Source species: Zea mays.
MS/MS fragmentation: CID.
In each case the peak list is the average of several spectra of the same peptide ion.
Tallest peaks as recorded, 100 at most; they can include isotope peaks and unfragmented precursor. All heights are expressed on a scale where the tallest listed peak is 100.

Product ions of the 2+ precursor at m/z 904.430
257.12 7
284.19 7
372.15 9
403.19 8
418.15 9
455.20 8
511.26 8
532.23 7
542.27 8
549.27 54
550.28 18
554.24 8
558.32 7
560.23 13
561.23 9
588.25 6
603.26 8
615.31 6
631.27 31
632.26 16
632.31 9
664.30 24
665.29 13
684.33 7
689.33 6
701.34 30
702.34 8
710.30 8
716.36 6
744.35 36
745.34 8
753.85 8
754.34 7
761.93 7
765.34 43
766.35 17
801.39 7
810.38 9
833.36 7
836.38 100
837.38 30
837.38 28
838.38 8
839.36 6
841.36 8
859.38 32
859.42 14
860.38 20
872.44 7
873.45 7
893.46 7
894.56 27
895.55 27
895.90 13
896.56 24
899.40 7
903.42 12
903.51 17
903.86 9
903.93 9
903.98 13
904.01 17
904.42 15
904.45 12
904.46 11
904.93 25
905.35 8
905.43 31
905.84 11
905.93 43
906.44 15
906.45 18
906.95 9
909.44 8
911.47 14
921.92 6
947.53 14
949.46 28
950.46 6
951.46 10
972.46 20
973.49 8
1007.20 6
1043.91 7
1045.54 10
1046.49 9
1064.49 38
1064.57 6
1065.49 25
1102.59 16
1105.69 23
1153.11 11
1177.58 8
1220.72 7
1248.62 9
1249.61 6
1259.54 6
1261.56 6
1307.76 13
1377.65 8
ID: GMLEEALDIATDPNYR 99%
Chemical formula: C77H122N20O28S
Matched intensity: 57%
Bonds covered: 11 of 15
Order not fixed by the main ion series: G1-M2, P13-R16
Fragment ions:
* 549.27 = y4
* 664.30 = y5
* 765.34 = y6
* 836.38 = y7
* 949.46 = y8
* 1064.49 = y9
* 1177.58 = y10
* 1248.62 = y11
* 1377.65 = y12
* 689.33 = y12 2+
* 753.85 = y13 2+
* 810.38 = y14 2+
* 560.23 = b5
* 631.27 = b6
* 744.35 = b7
* 859.38 = b8
* 972.46 = b9
* 1259.54 = b12
* 532.23 = y4-NH3
* 1046.49 = y9-H2O
* 745.34 = y13-NH3 2+
* 801.39 = y14-H2O 2+
* 841.36 = b8-H2O
* 716.36 = a7
* 895.90 = precursor-NH3 2+
* 904.42 = precursor 2+
* 550.28 = y4 13C
* 561.23 = b5 13C
* 665.29 = y5 13C
* 754.34 = y13 2+ 13C
* 766.35 = y6 13C
* 837.38 = y7 13C
* 837.38 = y7 13C
* 838.38 = y7 13C2
* 860.38 = b8 13C
* 904.93 = precursor 2+ 13C
* 905.43 = precursor 2+ 13C2
* 905.93 = precursor 2+ 13C3
* 950.46 = y8 13C
* 1065.49 = y9 13C
* 1249.61 = y11 13C